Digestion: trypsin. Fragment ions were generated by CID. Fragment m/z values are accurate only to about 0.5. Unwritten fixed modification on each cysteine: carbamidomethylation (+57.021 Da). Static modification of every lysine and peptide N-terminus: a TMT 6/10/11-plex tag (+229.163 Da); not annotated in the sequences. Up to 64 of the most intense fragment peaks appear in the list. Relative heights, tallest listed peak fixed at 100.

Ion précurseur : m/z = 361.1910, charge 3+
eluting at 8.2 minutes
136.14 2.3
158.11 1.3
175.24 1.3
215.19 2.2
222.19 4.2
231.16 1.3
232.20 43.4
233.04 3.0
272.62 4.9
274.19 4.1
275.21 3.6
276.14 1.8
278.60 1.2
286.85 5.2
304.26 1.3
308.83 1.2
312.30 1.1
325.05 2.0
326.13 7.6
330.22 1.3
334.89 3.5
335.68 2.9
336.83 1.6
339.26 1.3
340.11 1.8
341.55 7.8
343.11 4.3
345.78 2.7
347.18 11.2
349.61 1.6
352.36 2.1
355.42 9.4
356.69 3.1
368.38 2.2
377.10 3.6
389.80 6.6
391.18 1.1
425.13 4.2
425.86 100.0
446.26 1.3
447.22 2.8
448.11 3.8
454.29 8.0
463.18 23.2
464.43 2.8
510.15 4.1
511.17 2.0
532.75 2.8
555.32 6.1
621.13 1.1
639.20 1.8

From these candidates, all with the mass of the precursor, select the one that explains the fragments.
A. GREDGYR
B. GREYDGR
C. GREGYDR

Best fit: B

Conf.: 0.99
Fragment annotation:
* 136.14 = imm Y
* 232.20 = y2
* 347.18 = y3
* 355.42 = precursor-18(3+)
* 368.38 = b4(2+)
* 425.86 = b5(2+)
* 454.29 = b6(2+)
* 510.15 = y4
* 555.32 = b3-17